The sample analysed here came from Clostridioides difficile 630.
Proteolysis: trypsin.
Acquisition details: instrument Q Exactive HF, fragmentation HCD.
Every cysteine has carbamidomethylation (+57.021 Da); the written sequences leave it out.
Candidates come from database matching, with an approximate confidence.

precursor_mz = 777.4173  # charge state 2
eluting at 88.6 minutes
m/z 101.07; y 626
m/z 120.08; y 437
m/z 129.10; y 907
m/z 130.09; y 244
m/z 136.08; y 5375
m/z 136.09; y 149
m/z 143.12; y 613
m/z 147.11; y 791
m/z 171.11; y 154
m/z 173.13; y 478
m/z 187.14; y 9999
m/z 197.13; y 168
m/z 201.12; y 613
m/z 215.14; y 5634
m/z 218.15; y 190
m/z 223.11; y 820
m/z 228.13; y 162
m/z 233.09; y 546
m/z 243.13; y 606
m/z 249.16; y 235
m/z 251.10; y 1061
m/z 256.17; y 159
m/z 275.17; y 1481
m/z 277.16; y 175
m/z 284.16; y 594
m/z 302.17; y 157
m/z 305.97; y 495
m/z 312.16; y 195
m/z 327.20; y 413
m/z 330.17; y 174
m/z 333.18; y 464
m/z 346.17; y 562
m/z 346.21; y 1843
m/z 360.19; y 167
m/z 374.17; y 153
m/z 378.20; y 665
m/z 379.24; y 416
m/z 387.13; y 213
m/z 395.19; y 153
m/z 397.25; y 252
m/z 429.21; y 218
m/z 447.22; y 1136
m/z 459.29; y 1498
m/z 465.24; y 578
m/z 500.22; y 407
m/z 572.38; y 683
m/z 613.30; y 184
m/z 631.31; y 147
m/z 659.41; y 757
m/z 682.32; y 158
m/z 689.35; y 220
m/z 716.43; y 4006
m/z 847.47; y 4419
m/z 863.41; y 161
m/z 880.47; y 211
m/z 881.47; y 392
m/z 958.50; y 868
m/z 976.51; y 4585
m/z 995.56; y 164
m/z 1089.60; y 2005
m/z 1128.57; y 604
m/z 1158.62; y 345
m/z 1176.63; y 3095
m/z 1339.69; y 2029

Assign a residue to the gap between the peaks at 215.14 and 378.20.
Delta = 163.06; match: tyrosine (Y) (residue mass 163.06).

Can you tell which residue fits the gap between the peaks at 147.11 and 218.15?
A difference of 71.04 is observed; it matches alanine (A), residue mass 71.04.

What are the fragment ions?
129.10 y1-H2O
130.09 y1-NH3
136.08 imm. Y
147.11 y1
187.14 a2
197.13 b2-H2O
201.12 y2-NH3
215.14 b2
218.15 y2
223.11 internal YS-CO
233.09 internal YS-H2O
243.13 internal LE
249.16 internal LY-CO
251.10 internal YS
275.17 y3
277.16 internal LY
312.16 internal SLE-H2O
330.17 internal SLE
360.19 b3-H2O
374.17 internal LEM
378.20 b3
447.22 b4-H2O
459.29 y5
465.24 b4
572.38 y6
659.41 y7
689.35 b6-H2O
716.43 y8
847.47 y9
958.50 y10-H2O
976.51 y10
1089.60 y11
1158.62 y12-H2O
1176.63 y12
1339.69 y13

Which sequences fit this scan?
  TLYSLEMGSLLAGAK	99%

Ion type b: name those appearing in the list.
b2, b3 and b4.

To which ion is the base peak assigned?
What appears at m/z 187.14 is a2, namely the first 2 residues (TL), charge 1+, minus CO.

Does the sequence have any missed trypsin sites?
None present.

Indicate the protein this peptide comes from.
Class III stress response-related ATPase, AAA+ superfamily (clpC, Q18CA9), residues 243 to 257.